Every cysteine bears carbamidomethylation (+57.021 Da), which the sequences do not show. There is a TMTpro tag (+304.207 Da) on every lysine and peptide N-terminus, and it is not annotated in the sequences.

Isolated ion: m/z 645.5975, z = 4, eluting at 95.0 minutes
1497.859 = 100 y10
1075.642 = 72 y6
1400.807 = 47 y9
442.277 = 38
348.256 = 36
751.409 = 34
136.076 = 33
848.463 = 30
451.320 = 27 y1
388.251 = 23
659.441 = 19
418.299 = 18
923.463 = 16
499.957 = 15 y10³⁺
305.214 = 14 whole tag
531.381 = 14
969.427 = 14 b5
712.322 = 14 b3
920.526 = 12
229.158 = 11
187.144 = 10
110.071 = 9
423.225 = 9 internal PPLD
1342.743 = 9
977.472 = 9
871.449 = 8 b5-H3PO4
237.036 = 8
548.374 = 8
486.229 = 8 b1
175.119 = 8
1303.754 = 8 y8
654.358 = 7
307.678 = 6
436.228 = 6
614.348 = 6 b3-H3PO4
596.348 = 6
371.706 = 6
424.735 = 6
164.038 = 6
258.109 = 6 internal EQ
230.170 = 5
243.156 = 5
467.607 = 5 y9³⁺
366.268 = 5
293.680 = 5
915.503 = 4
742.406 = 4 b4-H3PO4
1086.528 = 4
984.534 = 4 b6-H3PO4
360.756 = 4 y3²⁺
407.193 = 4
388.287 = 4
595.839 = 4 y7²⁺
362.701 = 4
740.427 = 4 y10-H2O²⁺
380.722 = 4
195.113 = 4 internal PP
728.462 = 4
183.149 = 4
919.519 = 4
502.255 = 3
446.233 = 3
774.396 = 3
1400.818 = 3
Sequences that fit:
#1 T(+79.97)PEQELPPLDPEEIRK | 99%
Modified residues: phosphorylation on T1
Matched intensity: 45%
Neutral mass: 2578.361 Da

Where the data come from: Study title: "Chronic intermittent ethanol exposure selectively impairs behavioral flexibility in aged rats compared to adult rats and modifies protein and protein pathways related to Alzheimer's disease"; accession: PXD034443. The sample derives from Rattus norvegicus. Conditions of this sample: material: hippocampus; time: aged (70 weeks old at start); extract: phosphopeptide enrichment; tmt mix: ethanol gavage and water gavage rats; fraction: 5. The sample was digested using trypsin. The measurements were made on Q Exactive HF.